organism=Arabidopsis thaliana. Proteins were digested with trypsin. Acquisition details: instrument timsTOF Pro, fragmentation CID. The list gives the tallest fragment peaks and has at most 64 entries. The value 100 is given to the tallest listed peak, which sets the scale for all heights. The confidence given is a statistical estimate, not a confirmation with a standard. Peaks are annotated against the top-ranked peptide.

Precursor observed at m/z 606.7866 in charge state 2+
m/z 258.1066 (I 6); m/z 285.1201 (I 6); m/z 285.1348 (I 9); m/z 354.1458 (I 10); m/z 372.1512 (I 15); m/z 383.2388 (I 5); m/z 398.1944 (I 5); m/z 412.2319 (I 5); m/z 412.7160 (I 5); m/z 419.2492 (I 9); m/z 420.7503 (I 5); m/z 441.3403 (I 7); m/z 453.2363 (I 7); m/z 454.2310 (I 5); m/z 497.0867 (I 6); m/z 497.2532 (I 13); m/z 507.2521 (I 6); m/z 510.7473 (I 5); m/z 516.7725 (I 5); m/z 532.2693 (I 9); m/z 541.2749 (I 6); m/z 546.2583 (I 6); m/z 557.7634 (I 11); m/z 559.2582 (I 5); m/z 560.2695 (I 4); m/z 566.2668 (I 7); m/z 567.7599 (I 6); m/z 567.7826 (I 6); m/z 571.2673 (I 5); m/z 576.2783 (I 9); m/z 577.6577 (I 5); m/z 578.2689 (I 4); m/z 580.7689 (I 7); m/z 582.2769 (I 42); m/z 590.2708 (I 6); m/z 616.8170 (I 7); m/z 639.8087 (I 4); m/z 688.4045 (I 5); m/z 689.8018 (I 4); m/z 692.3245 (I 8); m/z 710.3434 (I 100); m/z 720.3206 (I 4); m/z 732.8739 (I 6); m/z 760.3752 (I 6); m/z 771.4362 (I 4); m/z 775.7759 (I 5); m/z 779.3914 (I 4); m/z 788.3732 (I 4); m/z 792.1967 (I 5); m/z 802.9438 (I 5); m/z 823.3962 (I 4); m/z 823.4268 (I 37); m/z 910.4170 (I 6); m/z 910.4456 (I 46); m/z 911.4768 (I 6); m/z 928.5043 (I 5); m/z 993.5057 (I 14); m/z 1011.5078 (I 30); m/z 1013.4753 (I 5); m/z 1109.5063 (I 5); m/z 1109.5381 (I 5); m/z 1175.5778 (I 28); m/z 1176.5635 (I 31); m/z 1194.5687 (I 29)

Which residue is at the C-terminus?
That is arginine (R).

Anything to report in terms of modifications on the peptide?
No.

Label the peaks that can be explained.
y3 453.2363; y4 582.2769; y5 710.3434; y6 823.4268; y7 910.4456; y8 1011.5078; y5-H2O 692.3245; y8-H2O 993.5057; y8-H2O++ 497.2532; b3-H2O 285.1201; b4-H2O 372.1512

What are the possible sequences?
  NSTSIQEMFR, 99%

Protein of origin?
Tubulin beta-4 chain (TUBB4, P24636), residues 370 to 379 (shared; other genes: 15).

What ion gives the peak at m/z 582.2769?
That peak, m/z 582.2769, is y4: the last 4 residues (EMFR), charge 1+.

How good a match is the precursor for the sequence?
m/z calculated: 606.7875. Resulting error: -1.5 ppm.